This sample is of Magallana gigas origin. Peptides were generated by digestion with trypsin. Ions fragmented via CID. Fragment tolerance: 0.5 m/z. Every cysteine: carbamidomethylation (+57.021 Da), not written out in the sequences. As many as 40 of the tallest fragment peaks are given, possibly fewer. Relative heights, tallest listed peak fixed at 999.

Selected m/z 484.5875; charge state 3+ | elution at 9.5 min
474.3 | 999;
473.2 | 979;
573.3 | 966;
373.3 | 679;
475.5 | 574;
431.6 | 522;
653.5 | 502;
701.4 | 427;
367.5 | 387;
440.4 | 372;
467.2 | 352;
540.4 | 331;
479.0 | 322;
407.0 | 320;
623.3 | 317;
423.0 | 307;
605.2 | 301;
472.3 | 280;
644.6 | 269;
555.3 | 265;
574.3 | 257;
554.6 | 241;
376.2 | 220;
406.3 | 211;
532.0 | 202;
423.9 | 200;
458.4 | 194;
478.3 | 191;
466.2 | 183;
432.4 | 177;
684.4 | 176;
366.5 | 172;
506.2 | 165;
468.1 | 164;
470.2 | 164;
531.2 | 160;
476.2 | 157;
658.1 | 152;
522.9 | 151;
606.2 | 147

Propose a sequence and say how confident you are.
HKEVEQQVTPEK - confident

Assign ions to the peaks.
y4 474.3, y5 573.3, y3 373.3, b11++ 653.5, y6 701.4, b7++ 440.4, b9++ 540.4, b5 623.3, y5-H2O 555.3, y5 M+1 574.3, b6++ 376.2, a4 466.2, y6-NH3 684.4, b4-H2O 476.2, y11++ 658.1

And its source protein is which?
ELMO domain-containing protein (A0A8W8JMF7), residues 223 to 234; the same sequence is also encoded elsewhere (other genes: 3).

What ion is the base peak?
The peak at m/z 474.3 is assigned to y4, which represents the last 4 residues (TPEK), charge 1+.